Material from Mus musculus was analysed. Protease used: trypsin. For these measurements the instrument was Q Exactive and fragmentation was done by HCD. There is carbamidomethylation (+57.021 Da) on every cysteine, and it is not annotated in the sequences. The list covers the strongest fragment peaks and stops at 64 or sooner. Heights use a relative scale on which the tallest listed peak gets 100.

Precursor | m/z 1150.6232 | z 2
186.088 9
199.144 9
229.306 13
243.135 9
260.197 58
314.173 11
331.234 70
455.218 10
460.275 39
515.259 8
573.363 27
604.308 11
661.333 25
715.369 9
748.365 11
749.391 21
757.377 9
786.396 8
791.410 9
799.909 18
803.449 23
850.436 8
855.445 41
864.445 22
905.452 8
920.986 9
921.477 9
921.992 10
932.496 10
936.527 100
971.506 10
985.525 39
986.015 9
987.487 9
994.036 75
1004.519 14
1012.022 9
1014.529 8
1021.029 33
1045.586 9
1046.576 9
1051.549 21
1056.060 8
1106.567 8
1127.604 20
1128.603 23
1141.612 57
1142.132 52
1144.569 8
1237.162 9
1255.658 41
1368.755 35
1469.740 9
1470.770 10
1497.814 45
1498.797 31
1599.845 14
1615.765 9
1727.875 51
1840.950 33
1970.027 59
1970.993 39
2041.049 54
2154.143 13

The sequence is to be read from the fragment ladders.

Precursor m/z 1150.6232, charge 2+, neutral mass 2299.232 Da.

y ions read from the C-terminal end; the starting point is water plus a proton (19.018):
y2 260.197: +241.179 = a gap that fits K + L/I (order open)
y3 331.234: +71.037 = A
y4 460.275: +129.041 = E
y5 573.363: +113.088 = L/I
y7 803.449: +230.086 = a gap that fits E + T (order open)
y8 932.496: +129.047 = E
y9 1045.586: +113.090 = L/I
The gap from the last y ion to the whole peptide (MH+) is 1254.65, which corresponds to residues not identified by this step

b series, N-terminal end first, starting from the mass of a proton (1.007):
b2 199.144: +198.137 = tentatively V + V
b3 314.173: +115.029 = D
b? 757.377: +443.204 = residues not identified by this step
b? 1014.529: +257.152 = a gap that fits E + K, or R + T (order open)
b? 1127.604: +113.075 = L/I
b? 1255.658: +128.054 = Q
b? 1368.755: +113.097 = L/I
b? 1497.814: +129.059 = E
b? 1970.027: +472.213 = residues not identified by this step
b? 2041.049: +71.022 = A
b? 2154.143: +113.094 = L/I
Taking water and the last b ion from MH+ leaves 128.09 = K

These steps get as far as <gap 198.137>D<gap 443.204><gap 257.152>LQLE<gap 230.086>LEALK, leaving the gaps open. Read L as L or I.

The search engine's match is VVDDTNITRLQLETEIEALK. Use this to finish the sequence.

198.137: VV, 198.137 by calculation
443.204: DTNI, 443.202 by calculation
257.152: TR, 257.149 by calculation
230.086: TE, 230.090 by calculation
Peptide mass: 2299.227 Da (calculated).

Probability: 0.99
Assigned peaks: 199.144 [b(2)], 243.135 [internal LE], 260.197 [y(2)], 314.173 [b(3)], 331.234 [y(3)], 460.275 [y(4)], 573.363 [y(5)], 749.391 [b(13)(2+)], 757.377 [b(7)], 791.410 [b(14)-NH3(2+)], 799.909 [b(14)(2+)], 803.449 [y(7)], 855.445 [b(15)-H2O(2+)], 864.445 [b(15)(2+)], 920.986 [b(16)(2+)], 932.496 [y(8)], 936.527 [y(16)(2+)], 985.525 [b(17)(2+)], 994.036 [y(17)(2+)], 1012.022 [b(18)-H2O(2+)], 1014.529 [b(9)], 1021.029 [b(18)(2+)], 1045.586 [y(9)], 1051.549 [y(18)(2+)], 1127.604 [b(10)], 1128.603 [b(10) M+1], 1141.612 [prec-H2O(2+)], 1255.658 [b(11)], 1368.755 [b(12)], 1497.814 [b(13)], 1727.875 [b(15)], 1840.950 [b(16)], 1970.027 [b(17)], 2041.049 [b(18)], 2154.143 [b(19)]